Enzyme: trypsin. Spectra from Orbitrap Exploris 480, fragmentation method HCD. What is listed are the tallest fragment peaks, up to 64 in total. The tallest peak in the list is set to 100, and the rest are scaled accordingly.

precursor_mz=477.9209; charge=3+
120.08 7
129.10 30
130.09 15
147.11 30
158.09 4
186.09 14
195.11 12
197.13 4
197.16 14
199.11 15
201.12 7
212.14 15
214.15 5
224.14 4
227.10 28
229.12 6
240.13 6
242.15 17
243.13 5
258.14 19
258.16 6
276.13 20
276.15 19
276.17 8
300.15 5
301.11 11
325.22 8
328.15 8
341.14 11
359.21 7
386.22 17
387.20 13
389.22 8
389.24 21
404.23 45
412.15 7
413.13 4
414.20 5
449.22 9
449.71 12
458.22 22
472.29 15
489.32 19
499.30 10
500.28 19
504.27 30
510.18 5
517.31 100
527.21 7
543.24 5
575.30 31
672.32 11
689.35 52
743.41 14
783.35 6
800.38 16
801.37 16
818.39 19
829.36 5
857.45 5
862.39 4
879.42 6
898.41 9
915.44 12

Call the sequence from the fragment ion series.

The precursor ion at m/z 477.9209 carries charge 3+, so its neutral mass is 1430.741 Da.

y series, C-terminal residue first, counted from water plus a proton (19.018):
y1 147.11: +128.09 = K
y2 276.15: +129.04 = E
y3 389.24: +113.09 = L/I
y4 504.27: +115.03 = D
y5 575.30: +71.03 = A
y6 689.35: +114.05 = N
y7 818.39: +129.04 = E
y8 915.44: +97.05 = P
From the final y ion to the whole peptide (MH+): 516.31 = a gap, left open

Take a proton (1.007) as the start and read the b series from the N-terminus:
b2 276.17: +275.16 = possibly F + K
b3 404.23: +128.06 = Q
b4 517.31: +113.08 = L/I
b6 743.41: +226.10 = possibly E + P
b7 857.45: +114.04 = N

Putting the steps together: [275.16 Da]QLPENADLEK. This is not a full sequence. L is written for L/I.

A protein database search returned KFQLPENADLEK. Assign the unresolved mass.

The gap of 275.16 is KF, calculated 275.163.
The peptide's calculated mass is 1430.741 Da.

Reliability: 0.99
Ion assignments:
y1 147.11
y2 276.15
y3 389.24
y4 504.27
y5 575.30
y6 689.35
y7 818.39
y8 915.44
y8++ 458.22
b2 276.17
b3 404.23
b4 517.31
b6 743.41
b7 857.45
y1-H2O 129.10
y1-NH3 130.09
y2-H2O 258.14
y6-NH3 672.32
y7-H2O 800.38
y7-NH3 801.37
y8-NH3 898.41
y8-H2O++ 449.22
y8-NH3++ 449.71
b2-H2O 258.16
b3-H2O 386.22
b3-NH3 387.20
b4-H2O 499.30
b4-NH3 500.28
a4 489.32
NA-CO internal 158.09
NA internal 186.09
PE-CO internal 199.11
DL-CO internal 201.12
QL-CO internal 214.15
PE internal 227.10
DL internal 229.12
QL internal 242.15
LE internal 243.13
FQ internal 276.13
ADL internal 300.15
NAD internal 301.11
PEN internal 341.14
FQL internal 389.22
NADL internal 414.20
PENAD internal 527.21
Imm-F 120.08